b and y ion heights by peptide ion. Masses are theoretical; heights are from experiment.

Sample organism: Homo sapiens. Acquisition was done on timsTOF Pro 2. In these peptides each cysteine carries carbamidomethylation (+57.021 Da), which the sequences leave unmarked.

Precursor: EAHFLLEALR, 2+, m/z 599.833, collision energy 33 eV
288.203 46 y2
338.146 74 b3
488.283 70 y4
598.298 96 b5
601.367 73 y5
714.451 100 y6
840.425 46 b7
861.519 64 y7
911.462 39 b8

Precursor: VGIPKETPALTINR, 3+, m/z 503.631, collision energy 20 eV
270.181 59 b3
363.213 56 b7 2+
392.737 61 y7 2+
402.246 86 y3
411.740 100 b8 2+
447.258 67 b9 2+
503.294 49 y4
503.800 97 b10 2+
554.324 70 b11 2+
616.378 54 y5
620.356 56 y11 2+
624.372 49 b6
676.898 68 y12 2+
687.415 43 y6
705.409 87 y13 2+
725.419 44 b7
784.468 21 y7
893.509 49 b9
1006.593 41 b10
1014.558 59 y9
1142.653 44 y10

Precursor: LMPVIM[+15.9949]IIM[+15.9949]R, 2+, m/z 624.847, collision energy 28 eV
245.132 87 b2
342.185 86 b3
695.358 66 y5
701.372 54 b6
808.442 40 y6
814.457 100 b7
907.510 55 y7
1004.563 92 y8
1074.576 80 b9

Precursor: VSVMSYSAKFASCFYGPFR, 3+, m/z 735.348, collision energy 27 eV
286.176 51 b3
417.217 36 b4
419.240 4 y3
473.716 66 y7 2+
476.262 76 y4
504.249 45 b5
550.776 47 b10 2+
629.810 100 b12 2+
639.325 42 y5
725.850 57 y12 2+
754.344 30 b7
769.366 95 y13 2+
786.393 25 y6
850.898 38 y14 2+
864.892 52 b15 2+
894.414 40 y15 2+
946.424 31 y7
959.934 75 y16 2+
1009.469 48 y17 2+
1033.456 29 y8
1052.985 40 y18 2+
1104.493 3 y9
1171.582 37 b11
1418.644 16 b13

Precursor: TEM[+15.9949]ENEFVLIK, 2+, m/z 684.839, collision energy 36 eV
231.098 55 b2
260.197 41 y2
373.281 64 y3
378.133 62 b3
472.349 83 y4
507.176 100 b4
619.418 44 y5
748.460 66 y6
750.261 43 b6
862.503 53 y7
897.329 26 b7
991.546 71 y8
996.398 27 b8
1138.581 63 y9